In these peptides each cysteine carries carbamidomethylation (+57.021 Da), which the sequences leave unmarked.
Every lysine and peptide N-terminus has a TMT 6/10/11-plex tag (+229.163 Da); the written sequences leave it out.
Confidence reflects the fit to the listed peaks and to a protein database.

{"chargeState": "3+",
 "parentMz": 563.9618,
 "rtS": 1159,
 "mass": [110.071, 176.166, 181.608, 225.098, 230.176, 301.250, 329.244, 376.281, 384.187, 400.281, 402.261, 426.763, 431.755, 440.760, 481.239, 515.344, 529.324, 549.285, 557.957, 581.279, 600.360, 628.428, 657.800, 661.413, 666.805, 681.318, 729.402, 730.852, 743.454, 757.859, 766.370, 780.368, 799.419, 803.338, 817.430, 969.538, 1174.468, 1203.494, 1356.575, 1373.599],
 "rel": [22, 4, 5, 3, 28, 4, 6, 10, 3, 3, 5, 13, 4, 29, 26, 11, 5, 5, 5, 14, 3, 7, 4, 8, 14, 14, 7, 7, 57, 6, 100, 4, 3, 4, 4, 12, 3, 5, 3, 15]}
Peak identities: none made
Sequence: no confident match
Observed mass: 1688.864 Da

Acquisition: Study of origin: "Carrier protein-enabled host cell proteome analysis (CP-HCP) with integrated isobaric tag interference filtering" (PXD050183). Taxon: Escherichia coli. The study tests how a high-abundance recombinant protein (BSA) interferes with quantification of E. coli host cell proteins in TMT-multiplexed carrier-proteome experiments. It compares MS2 and MS3 (SPS with real-time search) acquisition methods and introduces an interference detection channel to flag co-isolation and co-fragmentation. Conditions of this sample: strain: DH5-alpha; material: cell lysate digest; medium: LB broth. Protease: trypsin. Instrument: Orbitrap Fusion, HCD.